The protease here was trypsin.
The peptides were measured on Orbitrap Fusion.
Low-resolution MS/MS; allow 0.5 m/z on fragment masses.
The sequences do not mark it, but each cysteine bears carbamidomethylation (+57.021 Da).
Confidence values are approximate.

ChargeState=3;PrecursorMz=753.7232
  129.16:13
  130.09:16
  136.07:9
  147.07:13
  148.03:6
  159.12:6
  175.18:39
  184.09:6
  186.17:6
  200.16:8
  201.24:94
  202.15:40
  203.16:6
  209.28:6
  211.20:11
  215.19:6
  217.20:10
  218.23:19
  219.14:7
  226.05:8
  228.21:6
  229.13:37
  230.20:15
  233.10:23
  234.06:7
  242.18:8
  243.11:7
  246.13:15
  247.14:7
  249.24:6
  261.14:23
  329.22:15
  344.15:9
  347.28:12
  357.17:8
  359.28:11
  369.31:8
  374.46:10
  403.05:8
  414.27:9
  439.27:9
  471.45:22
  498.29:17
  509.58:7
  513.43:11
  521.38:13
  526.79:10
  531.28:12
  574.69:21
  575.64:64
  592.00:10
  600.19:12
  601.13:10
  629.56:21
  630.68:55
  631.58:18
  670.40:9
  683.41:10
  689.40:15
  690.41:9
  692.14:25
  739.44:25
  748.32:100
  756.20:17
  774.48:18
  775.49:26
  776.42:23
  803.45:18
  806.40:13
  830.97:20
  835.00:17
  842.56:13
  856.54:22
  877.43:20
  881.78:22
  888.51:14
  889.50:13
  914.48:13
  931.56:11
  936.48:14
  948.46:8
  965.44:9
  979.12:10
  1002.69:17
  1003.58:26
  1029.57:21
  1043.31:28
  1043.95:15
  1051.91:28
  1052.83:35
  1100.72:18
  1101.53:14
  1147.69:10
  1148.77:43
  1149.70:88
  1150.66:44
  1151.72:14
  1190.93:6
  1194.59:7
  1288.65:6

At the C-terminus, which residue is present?
Arginine, written R.

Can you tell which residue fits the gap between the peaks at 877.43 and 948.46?
The step is 71.03; alanine (A) has residue mass 71.04 and matches it.

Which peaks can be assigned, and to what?
y(1) at 175.18 | y(18)++ at 1051.91 | b(18)++ or y(18)-H2O++ at 1043.31 | b(12)++ at 692.14 | y(15)++ at 881.78 | b(15)++ at 856.54 | y(14)++ at 830.97 | y(7) at 877.43 | b(4) at 498.29 | y(17)++ at 1002.69 | b(14)++ at 806.40 | b(10)++ at 600.19 | y(9)++ or y(4)-NH3 at 531.28 | y(7)++ at 439.27 | b(3) at 369.31 | y(8) at 948.46 | y(3)++ at 226.05 | a(2) at 228.21

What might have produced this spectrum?
RVLETGQREELAPMTPFER
Chance of being right: 99%

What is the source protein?
R3H domain-containing protein (MSMEG_6941, A0R7J6), residues 134 to 152.